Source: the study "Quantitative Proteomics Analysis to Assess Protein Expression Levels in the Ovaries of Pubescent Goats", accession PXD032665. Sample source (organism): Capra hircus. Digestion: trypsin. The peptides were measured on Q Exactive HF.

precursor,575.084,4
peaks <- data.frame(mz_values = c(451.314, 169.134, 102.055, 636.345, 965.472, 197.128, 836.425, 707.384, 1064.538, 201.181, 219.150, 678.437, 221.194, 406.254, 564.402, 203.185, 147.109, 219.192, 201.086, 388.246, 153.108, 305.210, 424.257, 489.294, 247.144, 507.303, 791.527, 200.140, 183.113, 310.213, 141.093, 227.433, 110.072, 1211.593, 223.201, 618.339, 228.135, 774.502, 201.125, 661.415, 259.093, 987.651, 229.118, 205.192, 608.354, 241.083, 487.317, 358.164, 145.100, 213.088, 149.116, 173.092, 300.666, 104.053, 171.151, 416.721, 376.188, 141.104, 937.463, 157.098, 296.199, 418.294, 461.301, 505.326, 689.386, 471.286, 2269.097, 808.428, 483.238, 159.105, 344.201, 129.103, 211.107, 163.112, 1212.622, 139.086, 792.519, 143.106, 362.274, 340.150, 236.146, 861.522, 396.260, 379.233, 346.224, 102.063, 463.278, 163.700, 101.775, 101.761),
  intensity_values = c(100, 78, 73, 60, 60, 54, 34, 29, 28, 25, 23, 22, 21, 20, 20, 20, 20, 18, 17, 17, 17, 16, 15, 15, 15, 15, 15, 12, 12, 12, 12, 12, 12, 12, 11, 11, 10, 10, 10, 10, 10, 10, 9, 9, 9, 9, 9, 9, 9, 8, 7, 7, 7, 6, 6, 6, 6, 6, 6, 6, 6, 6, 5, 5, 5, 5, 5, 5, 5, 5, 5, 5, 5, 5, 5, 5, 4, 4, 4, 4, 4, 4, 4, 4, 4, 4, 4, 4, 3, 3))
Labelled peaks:
102.055 → immonium E
305.210 → intact tag
310.213 → int(PVL)
396.260 → y4++
406.254 → b1
451.314 → y1
489.294 → b2-H2O
507.303 → b2
564.402 → y2
608.354 → a3
618.339 → b3-H2O
636.345 → b3
661.415 → y3-NH3
678.437 → y3
689.386 → b4-H2O
707.384 → b4
774.502 → y4-NH3
791.527 → y4
808.428 → a5
836.425 → b5
965.472 → b6
987.651 → y6
1064.538 → b7
1211.593 → b8
Assignment: (itraq8)-TTEAEEVFVPVLNIK(itraq8)
Certainty: 99%
Formula: C91[13C]14H173N23[15N]2O31
Monoisotopic mass: 2296.3140 Da
From protein: Exopolyphosphatase PRUNE1 (PRUNE1, A0A452E8S9)
Measured neutral mass: 2296.307 Da
Residues whose order the peaks leave open: P10-V11